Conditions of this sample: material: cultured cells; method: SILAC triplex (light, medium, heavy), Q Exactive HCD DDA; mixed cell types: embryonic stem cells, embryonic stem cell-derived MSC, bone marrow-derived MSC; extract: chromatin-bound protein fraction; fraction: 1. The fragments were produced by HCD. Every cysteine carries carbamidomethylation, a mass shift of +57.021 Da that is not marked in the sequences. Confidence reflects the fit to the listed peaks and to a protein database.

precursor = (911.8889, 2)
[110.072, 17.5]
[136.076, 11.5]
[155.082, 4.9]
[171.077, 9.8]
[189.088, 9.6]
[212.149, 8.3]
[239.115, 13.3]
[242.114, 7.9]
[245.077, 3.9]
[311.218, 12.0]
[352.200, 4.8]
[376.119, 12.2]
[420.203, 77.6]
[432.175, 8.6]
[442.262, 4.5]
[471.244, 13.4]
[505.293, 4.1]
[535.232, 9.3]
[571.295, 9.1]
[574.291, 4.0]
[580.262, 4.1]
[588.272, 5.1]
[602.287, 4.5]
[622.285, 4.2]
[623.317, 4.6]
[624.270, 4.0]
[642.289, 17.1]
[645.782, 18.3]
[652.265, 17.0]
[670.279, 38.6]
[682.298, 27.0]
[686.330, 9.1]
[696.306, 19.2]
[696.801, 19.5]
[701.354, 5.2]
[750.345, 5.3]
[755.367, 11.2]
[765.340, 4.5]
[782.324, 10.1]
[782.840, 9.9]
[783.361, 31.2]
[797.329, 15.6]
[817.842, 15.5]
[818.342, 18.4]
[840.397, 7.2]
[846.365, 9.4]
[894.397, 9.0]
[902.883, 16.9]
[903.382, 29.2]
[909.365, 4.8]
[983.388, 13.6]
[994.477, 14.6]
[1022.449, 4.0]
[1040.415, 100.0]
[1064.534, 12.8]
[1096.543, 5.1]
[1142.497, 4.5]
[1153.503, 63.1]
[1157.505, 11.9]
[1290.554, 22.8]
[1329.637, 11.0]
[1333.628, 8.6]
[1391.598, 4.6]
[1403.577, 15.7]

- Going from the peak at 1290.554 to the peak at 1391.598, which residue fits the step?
  A residue mass of 101.048, that of threonine (T), matches the observed gap of 101.044.

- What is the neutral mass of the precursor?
  By the relation M = (m/z − 1.00728) × 2, M is 1821.763 Da.

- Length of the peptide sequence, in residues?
  The peptide is 17 residues long.

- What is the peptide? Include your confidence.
  STAGDTHLGGEDFDNRM (99%)

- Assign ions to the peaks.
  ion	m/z
immonium H	110.072
b2-H2O+	171.077
b2+	189.088
internal TH	239.115
b3-H2O+	242.114
internal ED	245.077
internal THL	352.200
y3+	420.203
b5+	432.175
y4+	535.232
a7+	642.289
y11++	645.782
b7-H2O+	652.265
b7+	670.279
y5+	682.298
y12++	696.306
y12++ iso1	696.801
a8+	755.367
y14++	782.324
b8+	783.361
y6+	797.329
y15++	817.842
y15++ iso1	818.342
b9+	840.397
parent-H2O++	902.883
parent-NH3++	903.382
y8+	983.388
y9+	1040.415
y10+	1153.503
y11+	1290.554
y12+	1391.598
b14+	1403.577

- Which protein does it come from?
  Heat shock-related 70 kDa protein 2 (HSPA2, P54652), residues 224 to 240 (not unique: other genes encoding it, 1).

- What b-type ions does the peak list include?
  b2, b5, b7, b8, b9 and b14.

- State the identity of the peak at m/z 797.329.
  At m/z 797.329 the ion is y6+, which denotes the last 6 residues (DFDNRM), charge 1+.